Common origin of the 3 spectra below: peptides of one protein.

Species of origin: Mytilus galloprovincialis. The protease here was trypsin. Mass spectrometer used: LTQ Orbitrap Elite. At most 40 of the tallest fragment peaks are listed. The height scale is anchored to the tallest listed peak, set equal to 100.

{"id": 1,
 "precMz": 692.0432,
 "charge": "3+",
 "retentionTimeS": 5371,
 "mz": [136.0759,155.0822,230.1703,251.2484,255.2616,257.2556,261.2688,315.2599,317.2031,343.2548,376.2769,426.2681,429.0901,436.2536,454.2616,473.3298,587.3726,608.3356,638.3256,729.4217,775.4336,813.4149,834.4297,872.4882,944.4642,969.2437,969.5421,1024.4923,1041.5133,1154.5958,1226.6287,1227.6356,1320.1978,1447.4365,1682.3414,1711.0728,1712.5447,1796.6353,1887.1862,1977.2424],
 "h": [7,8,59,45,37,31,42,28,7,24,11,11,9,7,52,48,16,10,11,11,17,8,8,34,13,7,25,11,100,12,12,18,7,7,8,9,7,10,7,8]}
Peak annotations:
y1+: 376.2769
y2+: 473.3298
y3+: 587.3726
y5+: 775.4336
y6+: 872.4882
y7+: 969.5421
b1+: 317.2031
b2+: 454.2616
b4+: 608.3356
b6+: 834.4297
b2-H2O+: 436.2536
a2+: 426.2681
whole tag: 230.1703
Leading candidate: [TMT6plex]-SHPGPEISAPPGMNPK[TMT6plex] [confident]

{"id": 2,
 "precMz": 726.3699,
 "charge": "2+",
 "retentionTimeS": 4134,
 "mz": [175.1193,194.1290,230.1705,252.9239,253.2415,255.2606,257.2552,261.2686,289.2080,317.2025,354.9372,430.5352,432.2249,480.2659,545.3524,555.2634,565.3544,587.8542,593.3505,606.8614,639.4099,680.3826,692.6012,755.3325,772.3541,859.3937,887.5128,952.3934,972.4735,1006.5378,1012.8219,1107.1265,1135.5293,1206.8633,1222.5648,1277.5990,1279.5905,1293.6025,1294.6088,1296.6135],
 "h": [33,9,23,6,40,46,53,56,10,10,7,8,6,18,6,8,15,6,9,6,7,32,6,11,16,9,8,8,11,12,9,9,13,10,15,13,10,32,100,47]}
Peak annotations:
y1+: 175.1193
y6+: 772.3541
y7+: 859.3937
y8+: 972.4735
y9+: 1135.5293
b1+: 317.2025
b2+: 480.2659
b3+: 593.3505
b4+: 680.3826
y6-NH3+: 755.3325
a1+: 289.2080
a3+: 565.3544
whole tag: 230.1705
Leading candidate: [TMT6plex]-SYLSPQEQDR [confident]

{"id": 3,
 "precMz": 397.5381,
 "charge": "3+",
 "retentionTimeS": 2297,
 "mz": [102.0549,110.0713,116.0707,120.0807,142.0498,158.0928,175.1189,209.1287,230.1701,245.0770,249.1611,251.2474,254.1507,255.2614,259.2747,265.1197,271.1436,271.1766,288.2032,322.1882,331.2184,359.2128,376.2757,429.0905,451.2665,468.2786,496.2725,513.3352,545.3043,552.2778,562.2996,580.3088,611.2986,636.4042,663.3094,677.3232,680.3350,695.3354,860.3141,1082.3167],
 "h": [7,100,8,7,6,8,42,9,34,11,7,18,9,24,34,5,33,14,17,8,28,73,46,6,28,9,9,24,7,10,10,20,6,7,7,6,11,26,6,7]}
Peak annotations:
y1+: 175.1189
y2+: 288.2032
y3+: 451.2665
y4+: 580.3088
y5+: 695.3354
b1+: 359.2128
b2+: 496.2725
b3+: 611.2986
y1-NH3+: 158.0928
y2-NH3+: 271.1766
y4-H2O+: 562.2996
y5-H2O+: 677.3232
a1+: 331.2184
a2+: 468.2786
internal DE: 245.0770
imm(E): 102.0549
imm(H): 110.0713
whole tag: 230.1701
Leading candidate: [TMT6plex]-EHDEYLR [confident]

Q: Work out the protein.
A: Afadin (MGAL_10B075849, A0A8B6HJJ4).

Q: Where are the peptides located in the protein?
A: SYLSPQEQDR (785-794), EHDEYLR (900-906), SHPGPEISAPPGMNPK (1076-1091).

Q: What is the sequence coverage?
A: That is 33 of 1234 residues, so 3%.